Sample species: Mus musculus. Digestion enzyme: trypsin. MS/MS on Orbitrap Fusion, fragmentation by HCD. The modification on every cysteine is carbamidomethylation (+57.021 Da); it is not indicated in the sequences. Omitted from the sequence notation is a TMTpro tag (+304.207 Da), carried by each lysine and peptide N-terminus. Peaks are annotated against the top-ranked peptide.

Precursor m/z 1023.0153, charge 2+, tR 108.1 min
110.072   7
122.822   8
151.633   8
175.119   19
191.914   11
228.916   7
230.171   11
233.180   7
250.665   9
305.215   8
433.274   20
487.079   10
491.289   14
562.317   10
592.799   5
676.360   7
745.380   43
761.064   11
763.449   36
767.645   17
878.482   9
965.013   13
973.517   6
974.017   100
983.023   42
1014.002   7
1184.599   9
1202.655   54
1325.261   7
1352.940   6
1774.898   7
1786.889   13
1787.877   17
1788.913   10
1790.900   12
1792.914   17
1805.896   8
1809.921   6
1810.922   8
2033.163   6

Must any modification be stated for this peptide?
Yes, it bears phosphorylation on S4.

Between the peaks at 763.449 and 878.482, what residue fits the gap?
Taking the difference yields 115.033, in agreement with aspartate (D), residue mass 115.027.

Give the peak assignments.
974.017  prec-H3PO4++
1202.655  y10
745.380  b4-H3PO4
763.449  y6
433.274  b1
175.119  y1
562.317  b2
1184.599  b8-H3PO4
878.482  y7
305.215  whole tag
1014.002  prec-H2O++
676.360  b3

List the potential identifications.
QENS(+79.97)PNLDVYNVIR [fairly confident, 90%]

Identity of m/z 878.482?
m/z: 878.482 | Ion: y7 | Description: the last 7 residues (DVYNVIR), charge 1+

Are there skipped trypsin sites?
No missed cleavages.

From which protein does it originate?
Layilin (Layn, Q8C351), residues 283 to 296.

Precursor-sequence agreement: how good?
Error in ppm: +10.2 (calculated m/z 1023.0048).